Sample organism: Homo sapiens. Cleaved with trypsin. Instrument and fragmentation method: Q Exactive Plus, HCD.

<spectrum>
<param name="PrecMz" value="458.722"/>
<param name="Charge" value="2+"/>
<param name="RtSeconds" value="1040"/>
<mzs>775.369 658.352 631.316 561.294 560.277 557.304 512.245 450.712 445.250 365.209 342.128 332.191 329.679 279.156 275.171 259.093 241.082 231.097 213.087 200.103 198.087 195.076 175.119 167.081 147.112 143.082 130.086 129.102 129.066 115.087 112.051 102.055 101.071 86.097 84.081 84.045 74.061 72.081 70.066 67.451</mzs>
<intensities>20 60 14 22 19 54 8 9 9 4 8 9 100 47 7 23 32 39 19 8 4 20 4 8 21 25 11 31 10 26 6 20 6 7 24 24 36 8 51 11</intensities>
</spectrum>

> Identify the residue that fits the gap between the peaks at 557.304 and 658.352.
Peak-to-peak difference 101.048; matches threonine (T), residue mass 101.048.

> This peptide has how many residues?
9 residues.

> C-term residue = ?
K, lysine.

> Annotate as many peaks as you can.
147.112: y1 +K, 275.171: y2 +Q, 332.191: y3 +G, 557.304: y6 +PGA, 279.156: y6^2+, 658.352: y7 +T, 329.679: y7^2+, 259.093: b2 +EE, 129.102: y1-18, 130.086: y1-17, 241.082: b2-18, 342.128: b3-18, 102.055: a1, 231.097: a2, 129.066: int. GA, 70.066: imm P, 74.061: imm T, 84.045: imm E-18, 84.081: imm K-17, 101.071: imm Q

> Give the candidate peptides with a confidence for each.
EETPGAGQK
Probability correct: 99%

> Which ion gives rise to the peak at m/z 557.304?
The peak at m/z 557.304 is y6: the last 6 residues (PGAGQK), charge 1+.

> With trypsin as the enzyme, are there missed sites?
Missed sites: 0.

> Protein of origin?
Equilibrative nucleobase transporter 1 (SLC43A3, Q8NBI5), residues 256 to 264.